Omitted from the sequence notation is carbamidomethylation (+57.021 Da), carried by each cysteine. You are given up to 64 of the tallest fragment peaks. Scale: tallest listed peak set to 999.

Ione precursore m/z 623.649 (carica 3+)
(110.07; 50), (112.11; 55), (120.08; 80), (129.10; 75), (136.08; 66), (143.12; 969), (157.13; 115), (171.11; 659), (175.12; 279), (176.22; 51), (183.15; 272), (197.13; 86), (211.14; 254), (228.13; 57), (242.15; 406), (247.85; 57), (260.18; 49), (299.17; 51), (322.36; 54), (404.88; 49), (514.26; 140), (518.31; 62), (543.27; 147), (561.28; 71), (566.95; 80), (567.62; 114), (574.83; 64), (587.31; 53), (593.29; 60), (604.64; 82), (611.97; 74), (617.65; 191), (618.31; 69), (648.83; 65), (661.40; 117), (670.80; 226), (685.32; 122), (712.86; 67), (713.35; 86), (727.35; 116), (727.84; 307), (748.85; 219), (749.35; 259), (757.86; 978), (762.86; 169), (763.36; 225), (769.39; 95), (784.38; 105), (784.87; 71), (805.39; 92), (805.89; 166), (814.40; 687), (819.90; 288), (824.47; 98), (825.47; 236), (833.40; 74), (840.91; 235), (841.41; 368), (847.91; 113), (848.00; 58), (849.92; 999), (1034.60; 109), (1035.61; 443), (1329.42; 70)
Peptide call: no peptide assigned
Precursor neutral mass: 1867.925 Da

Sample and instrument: Organism of origin: Prevotella intermedia ATCC 25611 = DSM 20706. Sample conditions: strain: ATCC 25611; medium: brain-heart infusion and tryptic soy broth with hemin, vitamin K and cysteine; time: 24 h growth. Cleaved with trypsin. Instrument = Orbitrap Fusion Lumos.